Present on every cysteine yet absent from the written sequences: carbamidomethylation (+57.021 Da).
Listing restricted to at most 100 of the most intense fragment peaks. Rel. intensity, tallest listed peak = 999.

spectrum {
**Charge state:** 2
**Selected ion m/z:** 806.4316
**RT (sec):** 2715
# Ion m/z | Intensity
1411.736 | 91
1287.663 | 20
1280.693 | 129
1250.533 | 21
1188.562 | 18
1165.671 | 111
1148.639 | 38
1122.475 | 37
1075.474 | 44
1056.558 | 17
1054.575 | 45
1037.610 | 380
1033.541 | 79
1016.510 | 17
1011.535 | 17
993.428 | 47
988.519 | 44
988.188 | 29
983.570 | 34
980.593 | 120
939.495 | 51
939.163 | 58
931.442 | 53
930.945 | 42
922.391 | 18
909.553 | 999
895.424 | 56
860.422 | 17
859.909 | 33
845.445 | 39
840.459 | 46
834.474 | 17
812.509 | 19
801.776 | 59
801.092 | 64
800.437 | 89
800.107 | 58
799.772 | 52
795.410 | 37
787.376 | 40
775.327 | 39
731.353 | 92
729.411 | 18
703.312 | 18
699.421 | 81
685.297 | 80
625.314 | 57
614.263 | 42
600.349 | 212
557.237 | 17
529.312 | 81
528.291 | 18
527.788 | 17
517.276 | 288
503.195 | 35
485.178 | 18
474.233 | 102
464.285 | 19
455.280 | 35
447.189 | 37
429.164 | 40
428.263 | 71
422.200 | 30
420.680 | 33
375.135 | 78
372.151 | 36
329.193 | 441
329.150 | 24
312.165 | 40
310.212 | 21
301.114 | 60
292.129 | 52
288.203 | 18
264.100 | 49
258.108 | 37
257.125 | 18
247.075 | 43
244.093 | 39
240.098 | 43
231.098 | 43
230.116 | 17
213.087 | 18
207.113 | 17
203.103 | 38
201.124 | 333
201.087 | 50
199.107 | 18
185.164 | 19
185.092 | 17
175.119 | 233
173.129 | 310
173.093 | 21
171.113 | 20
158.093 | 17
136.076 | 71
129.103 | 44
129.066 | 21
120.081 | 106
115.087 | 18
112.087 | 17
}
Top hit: TVMDQGAPLVATVPGR, high, 99%
Mods: none
Chemical formula: C69H118N20O22S
Precursor error: +2.2 ppm
Intensity explained: 61%
Backbone bonds with an ion: 13 of 15
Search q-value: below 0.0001
Species: Frankia alni
Peak labels: 112.087 = immonium R-NH3; 129.066 = internal-GA; 158.093 = y1-NH3; 171.113 = internal-VA; 173.093 = internal-AT; 173.129 = a2; 175.119 = y1; 201.124 = b2; 244.093 = internal-DQ; 247.075 = internal-MD; 257.125 = internal-QGA; 301.114 = internal-DQG; 310.212 = internal-PLV; 312.165 = y3-NH3; 329.193 = y3; 372.151 = internal-DQGA; 375.135 = internal-MDQ; 428.263 = y4; 447.189 = b4; 455.280 = y9(2+); 529.312 = y5; 557.237 = b5-H2O; 600.349 = y6; 614.263 = b6-H2O; 685.297 = b7-H2O; 699.421 = y7; 703.312 = b7; 812.509 = y8; 895.424 = b9-H2O; 909.553 = y9; 980.593 = y10; 1037.610 = y11; 1148.639 = y12-NH3; 1165.671 = y12; 1280.693 = y13; 1411.736 = y14

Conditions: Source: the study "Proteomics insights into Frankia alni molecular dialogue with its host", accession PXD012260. The biological source of the sample is Frankia alni ACN14a. The sample: strain: ACN14a. The protease here was trypsin. Measurements were performed with Q Exactive as the instrument.